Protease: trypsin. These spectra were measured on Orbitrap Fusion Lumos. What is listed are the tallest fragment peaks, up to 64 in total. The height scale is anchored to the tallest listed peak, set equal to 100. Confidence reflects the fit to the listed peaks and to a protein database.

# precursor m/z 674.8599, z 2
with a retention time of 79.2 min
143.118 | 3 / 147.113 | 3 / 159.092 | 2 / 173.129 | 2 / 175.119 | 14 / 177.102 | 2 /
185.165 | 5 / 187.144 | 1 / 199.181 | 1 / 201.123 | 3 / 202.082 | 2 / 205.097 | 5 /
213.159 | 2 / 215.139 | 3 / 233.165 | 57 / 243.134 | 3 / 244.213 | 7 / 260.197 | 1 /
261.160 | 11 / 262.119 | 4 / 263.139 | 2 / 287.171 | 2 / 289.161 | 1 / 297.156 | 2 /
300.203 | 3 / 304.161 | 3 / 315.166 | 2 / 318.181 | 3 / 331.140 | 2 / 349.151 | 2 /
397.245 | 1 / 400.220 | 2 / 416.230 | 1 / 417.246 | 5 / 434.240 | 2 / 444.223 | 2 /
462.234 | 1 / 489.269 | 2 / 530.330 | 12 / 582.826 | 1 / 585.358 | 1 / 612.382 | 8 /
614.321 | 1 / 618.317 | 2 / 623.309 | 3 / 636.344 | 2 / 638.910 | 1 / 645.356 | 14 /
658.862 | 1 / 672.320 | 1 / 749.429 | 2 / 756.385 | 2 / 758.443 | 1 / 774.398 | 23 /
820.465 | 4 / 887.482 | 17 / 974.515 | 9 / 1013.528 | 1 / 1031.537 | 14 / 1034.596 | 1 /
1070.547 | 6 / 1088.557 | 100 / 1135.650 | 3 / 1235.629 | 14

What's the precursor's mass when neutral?
A neutral mass of 1347.705 Da follows from (m/z − 1.00728) × 2.

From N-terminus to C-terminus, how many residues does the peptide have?
Residues: 12.

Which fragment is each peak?
* 173.129 = internal SL-28
* 175.119 = y1
* 177.102 = internal FG-28
* 201.123 = internal SL
* 202.082 = internal GGS
* 205.097 = internal FG
* 215.139 = internal LE-28
* 233.165 = a2
* 243.134 = internal LE
* 261.160 = b2
* 262.119 = internal FGG
* 304.161 = y2
* 315.166 = internal GGSL
* 318.181 = b3
* 349.151 = internal FGGS
* 400.220 = y3-17
* 417.246 = y3
* 434.240 = a5
* 444.223 = b5-18
* 462.234 = b5
* 530.330 = y4
* 618.317 = y11^2
* 645.356 = y5
* 756.385 = y6-18
* 774.398 = y6
* 887.482 = y7
* 974.515 = y8
* 1013.528 = y9-18
* 1031.537 = y9
* 1070.547 = y10-18
* 1088.557 = y10
* 1235.629 = y11

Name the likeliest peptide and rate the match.
LFGGSLEDILER (confidence 0.99)

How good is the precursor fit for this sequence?
Calculated m/z: 674.8590; error: +1.3 ppm.

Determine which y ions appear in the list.
y1, y2, y3, y4, y5, y6, y7, y8, y9, y10 and y11.

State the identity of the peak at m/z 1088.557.
The ion y10 gives the peak at m/z 1088.557; it corresponds to the last 10 residues (GGSLEDILER), charge 1+.